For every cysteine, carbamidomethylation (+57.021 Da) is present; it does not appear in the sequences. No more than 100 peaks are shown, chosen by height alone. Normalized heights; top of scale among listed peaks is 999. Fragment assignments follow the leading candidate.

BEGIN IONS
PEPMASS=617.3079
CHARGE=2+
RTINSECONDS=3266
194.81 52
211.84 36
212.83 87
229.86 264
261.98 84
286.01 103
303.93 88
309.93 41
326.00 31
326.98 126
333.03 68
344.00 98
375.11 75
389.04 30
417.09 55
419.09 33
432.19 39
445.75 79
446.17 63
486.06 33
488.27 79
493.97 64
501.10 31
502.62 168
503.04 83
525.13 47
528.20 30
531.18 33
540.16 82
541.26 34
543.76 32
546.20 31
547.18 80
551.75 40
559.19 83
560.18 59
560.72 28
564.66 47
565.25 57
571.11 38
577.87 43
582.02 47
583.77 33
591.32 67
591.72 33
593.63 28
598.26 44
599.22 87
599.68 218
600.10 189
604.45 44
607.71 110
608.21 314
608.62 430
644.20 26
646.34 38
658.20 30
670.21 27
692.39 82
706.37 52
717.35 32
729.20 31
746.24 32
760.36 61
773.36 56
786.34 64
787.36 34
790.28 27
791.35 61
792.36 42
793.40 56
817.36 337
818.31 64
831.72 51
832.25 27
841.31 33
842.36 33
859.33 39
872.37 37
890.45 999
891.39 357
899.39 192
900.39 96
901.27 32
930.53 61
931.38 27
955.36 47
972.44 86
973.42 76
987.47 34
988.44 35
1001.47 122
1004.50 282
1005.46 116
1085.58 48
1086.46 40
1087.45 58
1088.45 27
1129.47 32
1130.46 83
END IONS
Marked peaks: y2 +DK at 261.98 | y3 +I at 375.11 | y4 +L at 488.27 | y5 +A at 559.19 | y6 +F at 706.37 | y7 +S at 793.40 | y8 +P at 890.45 | y9 +N at 1004.50 | y9^2 at 502.62 | b2 +ND at 229.86 | b3 +N at 344.00 | b5 +PS at 528.20 | b7 +FA at 746.24 | b8 +L at 859.33 | b9 +I at 972.44 | b10 +D at 1087.45 | y8-H2O at 872.37 | y9-NH3 at 987.47 | b2-NH3 at 212.83 | b3-H2O at 326.00 | b3-NH3 at 326.98 | b6-NH3 at 658.20 | b7-NH3 at 729.20 | b8-H2O at 841.31 | b8-NH3 at 842.36 | b9-NH3 at 955.36 | parent-H2O^2 at 608.62 | y8 isotope at 891.39 | y9 isotope at 1005.46 | b10 isotope at 1088.45
Proposed sequence: NDNPSFALIDK - 0.99
Modified residues: none; Calculated mass: 1232.6037 Da; Explained intensity: 46%; Bonds covered: 9 of 10; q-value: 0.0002; Observed mass: 1232.601 Da

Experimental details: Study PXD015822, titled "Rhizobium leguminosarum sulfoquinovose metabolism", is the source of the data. Taxon: Rhizobium cf. leguminosarum. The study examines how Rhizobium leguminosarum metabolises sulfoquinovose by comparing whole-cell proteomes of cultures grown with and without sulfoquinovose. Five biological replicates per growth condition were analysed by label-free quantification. Conditions of this sample: material: whole cell lysate; treatment: sulfoquinovose. Proteolytic enzyme: trypsin. How were the spectra acquired? On LTQ Orbitrap Elite, using CID. Fragments were measured at unit resolution, so match them within 0.5 m/z.